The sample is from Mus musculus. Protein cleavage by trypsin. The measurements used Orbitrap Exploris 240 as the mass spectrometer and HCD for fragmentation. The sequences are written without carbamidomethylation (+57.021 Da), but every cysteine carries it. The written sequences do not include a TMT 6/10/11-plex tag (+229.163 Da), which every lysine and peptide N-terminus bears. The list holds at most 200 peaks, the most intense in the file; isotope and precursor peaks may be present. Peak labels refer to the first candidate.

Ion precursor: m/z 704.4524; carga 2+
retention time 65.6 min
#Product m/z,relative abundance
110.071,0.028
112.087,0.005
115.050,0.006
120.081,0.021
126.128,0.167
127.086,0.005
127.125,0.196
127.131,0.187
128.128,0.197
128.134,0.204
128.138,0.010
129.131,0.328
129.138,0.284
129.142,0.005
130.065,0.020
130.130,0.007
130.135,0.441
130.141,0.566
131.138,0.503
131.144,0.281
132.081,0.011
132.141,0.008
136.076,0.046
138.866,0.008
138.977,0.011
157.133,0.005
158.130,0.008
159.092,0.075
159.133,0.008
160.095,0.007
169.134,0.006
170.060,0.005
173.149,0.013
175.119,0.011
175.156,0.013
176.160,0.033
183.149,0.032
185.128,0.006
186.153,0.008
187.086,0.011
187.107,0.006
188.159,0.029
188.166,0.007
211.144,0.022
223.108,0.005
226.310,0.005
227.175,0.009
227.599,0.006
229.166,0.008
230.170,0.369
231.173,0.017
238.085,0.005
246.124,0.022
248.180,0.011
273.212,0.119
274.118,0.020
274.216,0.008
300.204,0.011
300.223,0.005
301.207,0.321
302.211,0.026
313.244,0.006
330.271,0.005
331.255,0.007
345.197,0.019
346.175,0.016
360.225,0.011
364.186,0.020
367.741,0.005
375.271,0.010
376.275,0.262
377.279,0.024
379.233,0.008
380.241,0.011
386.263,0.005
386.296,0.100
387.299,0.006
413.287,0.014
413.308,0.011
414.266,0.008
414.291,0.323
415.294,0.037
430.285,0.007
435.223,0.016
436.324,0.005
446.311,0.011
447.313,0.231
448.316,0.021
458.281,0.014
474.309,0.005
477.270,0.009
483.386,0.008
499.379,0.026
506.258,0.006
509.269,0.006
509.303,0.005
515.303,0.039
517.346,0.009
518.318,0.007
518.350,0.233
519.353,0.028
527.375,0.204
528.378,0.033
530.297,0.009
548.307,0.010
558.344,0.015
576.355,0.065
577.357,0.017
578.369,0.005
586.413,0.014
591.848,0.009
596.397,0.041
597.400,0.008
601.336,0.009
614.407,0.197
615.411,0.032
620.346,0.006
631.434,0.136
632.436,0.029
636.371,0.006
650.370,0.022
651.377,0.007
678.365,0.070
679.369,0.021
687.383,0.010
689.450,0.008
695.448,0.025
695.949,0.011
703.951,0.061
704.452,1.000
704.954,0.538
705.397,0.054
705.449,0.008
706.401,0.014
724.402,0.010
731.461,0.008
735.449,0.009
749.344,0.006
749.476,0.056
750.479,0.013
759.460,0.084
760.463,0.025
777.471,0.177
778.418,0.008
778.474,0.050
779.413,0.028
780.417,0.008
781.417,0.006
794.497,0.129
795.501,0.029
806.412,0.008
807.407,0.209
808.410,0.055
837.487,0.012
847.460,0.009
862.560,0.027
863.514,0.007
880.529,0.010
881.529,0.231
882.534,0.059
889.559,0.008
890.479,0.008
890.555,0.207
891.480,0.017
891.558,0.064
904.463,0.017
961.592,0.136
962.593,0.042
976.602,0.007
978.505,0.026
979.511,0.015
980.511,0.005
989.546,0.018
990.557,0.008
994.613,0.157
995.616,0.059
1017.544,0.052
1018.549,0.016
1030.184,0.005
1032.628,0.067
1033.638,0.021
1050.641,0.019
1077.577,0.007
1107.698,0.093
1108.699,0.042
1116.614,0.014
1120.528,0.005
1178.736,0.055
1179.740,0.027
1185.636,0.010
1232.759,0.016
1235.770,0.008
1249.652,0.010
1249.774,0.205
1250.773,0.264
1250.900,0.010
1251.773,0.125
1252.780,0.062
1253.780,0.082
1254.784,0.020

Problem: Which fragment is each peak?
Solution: y1 = 376.275, y2 = 447.313, y3 = 518.350, y4 = 631.434, y5 = 794.497, y6 = 881.529, y7 = 994.613, y8 = 1107.698, b1 = 301.207, b2 = 414.291, b3 = 527.375, b4 = 614.407, b5 = 777.471, b6 = 890.555, b7 = 961.592, b8 = 1032.628, y2-NH3 = 430.285, y6-H2O = 863.514, y7-H2O = 976.602, b4-H2O = 596.397, b5-H2O = 759.460, a1 = 273.212, a2 = 386.296, a3 = 499.379, a4 = 586.413, a5 = 749.476, a6 = 862.560, precursor-H2O²⁺ = 695.448, precursor²⁺ = 704.452, int LA-CO = 157.133, int LA = 185.128, int IL = 227.175, int LSY-H2O = 346.175, int LSY = 364.186, int SYLA = 435.223, int ILSY = 477.270, imm Y = 136.076, cleaved tag = 230.170, tag reporter = 126.128, tag reporter = 127.125, tag reporter = 127.131, tag reporter = 128.128, tag reporter = 128.134, tag reporter = 128.138, tag reporter = 129.131, tag reporter = 129.138, tag reporter = 129.142, tag reporter = 130.130, tag reporter = 130.135, tag reporter = 130.141, tag reporter = 131.138, tag reporter = 131.144, tag reporter 13C = 132.141, cleaved tag 13C = 231.173, a1 13C = 274.216, b1 13C = 302.211, y1 13C = 377.279, a2 13C = 387.299, b2 13C = 415.294, y2 13C = 448.316, y3 13C = 519.353, b3 13C = 528.378, b4-H2O 13C = 597.400, b4 13C = 615.411, y4 13C = 632.436, precursor-H2O²⁺ 13C = 695.949, precursor²⁺ 13C = 704.954, precursor²⁺ 13C2 = 705.449, a5 13C = 750.479, b5-H2O 13C = 760.463, b5 13C = 778.474, y5 13C = 795.501, y6 13C = 882.534, b6 13C = 891.558, b7 13C = 962.593, y7 13C = 995.616, b8 13C = 1033.638, y8 13C = 1108.699

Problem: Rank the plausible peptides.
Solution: AILSYLAAK (near certain, 99%)

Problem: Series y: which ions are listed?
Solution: y1, y2, y3, y4, y5, y6, y7 and y8.